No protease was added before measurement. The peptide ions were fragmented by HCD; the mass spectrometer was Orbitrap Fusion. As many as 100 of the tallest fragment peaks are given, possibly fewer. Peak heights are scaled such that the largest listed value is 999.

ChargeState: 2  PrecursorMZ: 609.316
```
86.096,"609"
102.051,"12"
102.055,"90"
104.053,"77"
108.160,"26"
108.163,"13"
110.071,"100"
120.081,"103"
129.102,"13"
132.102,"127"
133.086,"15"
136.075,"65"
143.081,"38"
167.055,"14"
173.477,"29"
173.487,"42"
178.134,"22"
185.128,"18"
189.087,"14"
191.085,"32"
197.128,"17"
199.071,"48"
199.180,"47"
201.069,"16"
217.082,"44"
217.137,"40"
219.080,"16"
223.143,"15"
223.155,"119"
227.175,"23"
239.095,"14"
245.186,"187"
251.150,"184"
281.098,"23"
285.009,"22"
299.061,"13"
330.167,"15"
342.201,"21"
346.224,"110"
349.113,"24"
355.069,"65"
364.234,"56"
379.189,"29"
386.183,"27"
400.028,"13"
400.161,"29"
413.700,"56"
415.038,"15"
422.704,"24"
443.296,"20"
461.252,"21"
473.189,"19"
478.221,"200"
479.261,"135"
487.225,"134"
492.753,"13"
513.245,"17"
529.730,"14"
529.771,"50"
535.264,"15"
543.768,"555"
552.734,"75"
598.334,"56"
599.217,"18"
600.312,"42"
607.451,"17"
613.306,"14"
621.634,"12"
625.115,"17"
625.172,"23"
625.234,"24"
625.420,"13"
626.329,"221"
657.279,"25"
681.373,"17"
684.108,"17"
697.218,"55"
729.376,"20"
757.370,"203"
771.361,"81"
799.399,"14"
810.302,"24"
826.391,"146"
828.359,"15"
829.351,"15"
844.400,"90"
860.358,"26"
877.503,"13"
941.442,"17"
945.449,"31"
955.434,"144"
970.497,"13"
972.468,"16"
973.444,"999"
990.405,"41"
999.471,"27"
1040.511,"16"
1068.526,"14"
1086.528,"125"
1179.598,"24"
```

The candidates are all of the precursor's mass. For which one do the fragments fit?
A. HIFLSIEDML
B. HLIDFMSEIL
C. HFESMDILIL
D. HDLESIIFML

B

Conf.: confident
Assignments:
86.096	immonium L/I
102.055	immonium E
104.053	immonium M
110.071	immonium H
120.081	immonium F
132.102	y1
189.087	int(SE-CO)
191.085	int(MS-CO)
199.071	int(SE-H2O)
201.069	int(MS-H2O)
217.082	int(SE)
219.080	int(MS)
223.155	a2
227.175	y2-H2O
245.186	y2
251.150	b2
330.167	int(SEI)
342.201	int(LID)
346.224	b3-H2O
364.234	b3
379.189	b6 2+
413.700	b7-H2O 2+
422.704	b7 2+
478.221	b8-H2O 2+
479.261	b4
487.225	b8 2+
543.768	b9 2+
598.334	a5
600.312	parent-H2O 2+
626.329	b5
729.376	a6
757.370	b6
826.391	b7-H2O
844.400	b7
945.449	a8
955.434	b8-H2O
973.444	b8
1068.526	b9-H2O
1086.528	b9